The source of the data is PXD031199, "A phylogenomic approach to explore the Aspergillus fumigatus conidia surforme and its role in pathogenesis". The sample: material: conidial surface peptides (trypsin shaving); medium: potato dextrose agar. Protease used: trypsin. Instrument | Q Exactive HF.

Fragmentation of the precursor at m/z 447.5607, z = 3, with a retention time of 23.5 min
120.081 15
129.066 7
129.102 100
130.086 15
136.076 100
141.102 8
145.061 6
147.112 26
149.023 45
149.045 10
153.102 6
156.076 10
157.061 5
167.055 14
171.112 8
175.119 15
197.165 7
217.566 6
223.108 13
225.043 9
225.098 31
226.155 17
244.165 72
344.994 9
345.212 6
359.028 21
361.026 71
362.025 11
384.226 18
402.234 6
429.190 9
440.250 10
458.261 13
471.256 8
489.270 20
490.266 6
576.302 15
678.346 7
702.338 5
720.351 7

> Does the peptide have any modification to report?
No modifications to list.

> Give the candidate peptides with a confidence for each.
KIESYGSSSGTPK [firm, 99%]

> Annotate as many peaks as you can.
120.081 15 n/a
129.066 7 n/a
129.102 100 y1-H2O
130.086 15 y1-NH3
136.076 100 imm Y
141.102 8 n/a
145.061 6 internal GS
147.112 26 y1
149.023 45 n/a
149.045 10 n/a
153.102 6 n/a
156.076 10 n/a
157.061 5 n/a
167.055 14 n/a
171.112 8 n/a
175.119 15 n/a
197.165 7 n/a
217.566 6 n/a
223.108 13 n/a
225.043 9 n/a
225.098 31 n/a
226.155 17 y2-H2O
244.165 72 y2
344.994 9 n/a
345.212 6 y3
359.028 21 n/a
361.026 71 n/a
362.025 11 n/a
384.226 18 y4-H2O
402.234 6 y4
429.190 9 n/a
440.250 10 b4-H2O
458.261 13 b4
471.256 8 y5-H2O
489.270 20 y5
490.266 6 n/a
576.302 15 y6
678.346 7 b6
702.338 5 y8-H2O
720.351 7 y8

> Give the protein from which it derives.
Peptidyl-prolyl cis-trans isomerase (ALT_2019, A0AAN4PEK9, Aspergillus lentulus), residues 140 to 152 (shared; other genes: 1).

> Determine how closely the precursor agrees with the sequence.
The theoretical value, m/z 447.5613, yields a relative error of -1.3 ppm.